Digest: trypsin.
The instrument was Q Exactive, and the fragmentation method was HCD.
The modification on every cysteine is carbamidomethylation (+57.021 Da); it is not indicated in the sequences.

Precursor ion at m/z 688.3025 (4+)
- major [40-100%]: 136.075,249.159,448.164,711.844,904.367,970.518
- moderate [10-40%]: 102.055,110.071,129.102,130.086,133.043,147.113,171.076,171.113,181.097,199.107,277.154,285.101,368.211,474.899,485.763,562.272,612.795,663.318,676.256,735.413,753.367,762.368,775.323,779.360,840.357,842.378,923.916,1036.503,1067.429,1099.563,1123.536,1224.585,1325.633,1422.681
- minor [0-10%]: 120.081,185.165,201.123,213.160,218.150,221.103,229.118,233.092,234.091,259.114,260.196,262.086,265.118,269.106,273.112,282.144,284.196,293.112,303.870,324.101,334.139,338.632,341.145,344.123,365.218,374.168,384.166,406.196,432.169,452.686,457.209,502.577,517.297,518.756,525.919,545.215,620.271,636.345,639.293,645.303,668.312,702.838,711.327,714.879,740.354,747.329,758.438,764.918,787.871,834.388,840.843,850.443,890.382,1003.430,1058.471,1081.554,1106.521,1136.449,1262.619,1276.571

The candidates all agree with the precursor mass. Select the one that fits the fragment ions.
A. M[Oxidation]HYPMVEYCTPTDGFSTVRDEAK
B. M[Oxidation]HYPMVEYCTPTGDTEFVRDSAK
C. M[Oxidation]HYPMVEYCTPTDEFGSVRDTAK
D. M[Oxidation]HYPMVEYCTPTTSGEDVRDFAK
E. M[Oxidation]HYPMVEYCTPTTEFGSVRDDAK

Answer: D, M[Oxidation]HYPMVEYCTPTTSGEDVRDFAK.

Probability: 98%
Ion assignments:
102.055  immonium E
110.071  immonium H
120.081  immonium F
129.102  y1-H2O
130.086  y1-NH3
133.043  immonium C(cam)
136.075  immonium Y
147.113  y1
171.113  int. TP-CO
181.097  int. TP-H2O
199.107  int. TP
201.123  y2-NH3
218.150  y2
221.103  b2-CH4SO
229.118  int. VE
234.091  int. CT-CO
262.086  int. CT
265.118  int. EY-CO
273.112  b4++
285.101  b2
293.112  int. EY
324.101  int. YC
334.139  int. DFA
338.632  b5++
365.218  y3
368.211  y6++
384.166  b3-CH4SO
448.164  b3
452.686  b7++
457.209  int. PMVE
474.899  y13+++
518.756  y9++
545.215  b4
562.272  y10++
612.795  y11++
620.271  int. PMVEY
636.345  y5
663.318  y12++
676.256  b5
702.838  y13-H2O++
711.327  b6-CH4SO
711.844  y13++
735.413  y6
747.329  a6
753.367  y14-H2O++
762.368  y14++
775.323  b6
842.378  y15++
850.443  y7
904.367  b7
923.916  y16++
1003.430  b8-CH4SO
1036.503  y9
1067.429  b8
1123.536  y10
1224.585  y11
1325.633  y12
1422.681  y13
Probable second peptide in the scan: LYEPDQLQELK (2+, m/z 688.36): y2 260.196, b2 277.154, b3 406.196, y4 517.297, y6 758.438, y8 970.518, y9 1099.563, y10 1262.619